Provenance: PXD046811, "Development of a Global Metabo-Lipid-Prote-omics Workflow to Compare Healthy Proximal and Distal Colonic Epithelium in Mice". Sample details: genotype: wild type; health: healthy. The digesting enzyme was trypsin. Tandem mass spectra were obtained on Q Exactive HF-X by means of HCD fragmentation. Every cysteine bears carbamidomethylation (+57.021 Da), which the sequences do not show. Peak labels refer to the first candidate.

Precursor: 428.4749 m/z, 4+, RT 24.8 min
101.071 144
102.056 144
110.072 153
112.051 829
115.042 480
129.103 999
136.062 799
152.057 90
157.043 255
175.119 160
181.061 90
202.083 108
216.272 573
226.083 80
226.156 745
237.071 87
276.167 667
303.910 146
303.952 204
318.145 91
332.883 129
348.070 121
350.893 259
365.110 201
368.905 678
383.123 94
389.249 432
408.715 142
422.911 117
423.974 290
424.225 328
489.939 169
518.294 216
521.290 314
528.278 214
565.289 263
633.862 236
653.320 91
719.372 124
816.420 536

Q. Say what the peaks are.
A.
- 175.119: y1 +R
- 276.167: y2 +T
- 389.249: y3 +I
- 518.294: y4 +E
- 719.372: y6 +SN
- 816.420: y7 +P
- 408.715: y7 2+
- 521.290: y9 2+ +PK
- 633.862: y11 2+ +PK
- 422.911: y11 3+
- 489.939: y13 3+ +SN
- 528.278: y14 3+ +D
- 226.083: b2-H2O
- 101.071: a1
- 423.974: p-H2O 4+
- 102.056: imm. E
- 424.225: p-H2O 4+ iso1

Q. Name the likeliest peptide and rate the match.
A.
#1 QDSNPKPKPSNEITR 99%

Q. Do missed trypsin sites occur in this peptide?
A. Zero missed sites.

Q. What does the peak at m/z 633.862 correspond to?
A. The identity of the m/z 633.862 peak is y11 2+: the last 11 residues (PKPKPSNEITR), charge 2+.

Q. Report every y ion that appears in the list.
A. y1, y2, y3, y4, y6, y7, y9, y11, y13 and y14.

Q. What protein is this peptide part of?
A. Cordon-bleu protein-like 1 (Cobll1, Q3UMF0), residues 792 to 806.